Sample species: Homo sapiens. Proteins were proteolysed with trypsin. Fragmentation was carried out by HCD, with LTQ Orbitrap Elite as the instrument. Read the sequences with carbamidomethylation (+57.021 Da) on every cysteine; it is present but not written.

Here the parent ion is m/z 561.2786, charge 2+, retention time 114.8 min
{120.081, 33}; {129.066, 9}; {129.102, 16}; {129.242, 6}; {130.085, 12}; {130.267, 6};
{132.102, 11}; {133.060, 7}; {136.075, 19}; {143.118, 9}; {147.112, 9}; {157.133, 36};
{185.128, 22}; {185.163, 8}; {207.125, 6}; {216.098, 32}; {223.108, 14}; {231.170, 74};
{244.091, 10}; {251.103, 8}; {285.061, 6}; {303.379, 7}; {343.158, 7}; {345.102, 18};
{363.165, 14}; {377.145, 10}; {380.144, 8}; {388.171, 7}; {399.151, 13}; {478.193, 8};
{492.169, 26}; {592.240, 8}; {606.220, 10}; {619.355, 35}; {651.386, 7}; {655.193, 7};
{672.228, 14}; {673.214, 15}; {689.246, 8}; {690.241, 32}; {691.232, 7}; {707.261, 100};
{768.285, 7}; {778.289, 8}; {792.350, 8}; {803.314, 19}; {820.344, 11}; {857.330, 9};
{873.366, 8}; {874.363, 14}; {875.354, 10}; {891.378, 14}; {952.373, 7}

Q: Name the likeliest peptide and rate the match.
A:
1) TNFDNDIALV [almost certain, 99%]

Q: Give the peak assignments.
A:
b6: 707.261
y2: 231.170
IA-CO internal: 157.133
Imm-F: 120.081
b2: 216.098
b6-NH3: 690.241
FDND internal: 492.169
IA internal: 185.128
b7-NH3: 803.314
DND internal: 345.102
b3: 363.165
b8-NH3: 874.363
b8: 891.378
b7: 820.344
NFD internal: 377.145
a7: 792.350
b6-H2O: 689.246
b8-H2O: 873.366
b4: 478.193
b5: 592.240
NDI internal: 343.158

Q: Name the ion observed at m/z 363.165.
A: That's b3 at m/z 363.165, in other words the first 3 residues (TNF), charge 1+.

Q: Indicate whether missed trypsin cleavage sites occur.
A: No, none.